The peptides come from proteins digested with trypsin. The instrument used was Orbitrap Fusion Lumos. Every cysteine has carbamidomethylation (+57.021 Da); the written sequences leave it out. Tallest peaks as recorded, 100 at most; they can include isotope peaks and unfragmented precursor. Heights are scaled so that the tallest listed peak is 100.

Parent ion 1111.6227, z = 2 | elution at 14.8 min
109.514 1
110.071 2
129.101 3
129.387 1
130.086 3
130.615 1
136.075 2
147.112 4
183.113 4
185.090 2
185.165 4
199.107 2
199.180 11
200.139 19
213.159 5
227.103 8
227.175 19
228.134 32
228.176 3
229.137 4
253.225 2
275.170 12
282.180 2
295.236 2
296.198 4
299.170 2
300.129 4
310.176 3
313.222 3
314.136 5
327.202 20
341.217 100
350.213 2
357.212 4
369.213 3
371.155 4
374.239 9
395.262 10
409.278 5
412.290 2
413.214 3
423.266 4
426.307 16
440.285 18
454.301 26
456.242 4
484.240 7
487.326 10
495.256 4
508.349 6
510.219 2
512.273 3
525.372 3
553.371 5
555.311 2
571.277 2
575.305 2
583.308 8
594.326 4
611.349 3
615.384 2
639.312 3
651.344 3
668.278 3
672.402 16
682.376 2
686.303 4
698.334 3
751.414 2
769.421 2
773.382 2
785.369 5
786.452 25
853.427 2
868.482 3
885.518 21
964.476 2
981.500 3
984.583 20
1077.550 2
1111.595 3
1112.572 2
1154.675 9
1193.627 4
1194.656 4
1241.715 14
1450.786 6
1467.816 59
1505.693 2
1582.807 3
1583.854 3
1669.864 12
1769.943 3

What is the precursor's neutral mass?
A neutral mass of 2221.231 Da follows from (m/z − 1.00728) × 2.

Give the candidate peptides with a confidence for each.
ILNLVSDPESGIVVNGQLVGAK
Confidence in the match: firm

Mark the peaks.
129.101 (y1-H2O); 130.086 (y1-NH3); 147.112 (y1); 185.165 (LV-CO internal); 199.107 (PE-CO internal); 199.180 (a2); 200.139 (y2-H2O); 213.159 (LV internal); 227.103 (PE internal); 227.175 (b2); 228.134 (LN internal); 228.176 (b2 isotope); 229.137 (LN internal isotope); 275.170 (y3); 299.170 (GQL internal); 300.129 (NGQ internal); 313.222 (a3); 314.136 (PES internal); 327.202 (NLV internal); 341.217 (b3); 357.212 (y4-NH3); 371.155 (PESG internal); 374.239 (y4); 413.214 (NGQL internal); 426.307 (a4); 440.285 (LNLV internal); 454.301 (b4); 484.240 (PESGI internal); 487.326 (y5); 525.372 (a5); 553.371 (b5); 583.308 (PESGIV internal); 615.384 (y6); 672.402 (y7); 769.421 (y8-NH3); 786.452 (y8); 868.482 (y9-NH3); 885.518 (y9); 984.583 (y10); 1154.675 (y12); 1241.715 (y13); 1450.786 (y15-NH3); 1467.816 (y15); 1669.864 (y17)

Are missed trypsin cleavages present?
There are none.

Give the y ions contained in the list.
y1, y3, y4, y5, y6, y7, y8, y9, y10, y12, y13, y15 and y17.

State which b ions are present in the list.
b2, b3, b4 and b5.

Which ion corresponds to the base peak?
The signal at m/z 341.217 corresponds to b3, namely the first 3 residues (ILN), charge 1+.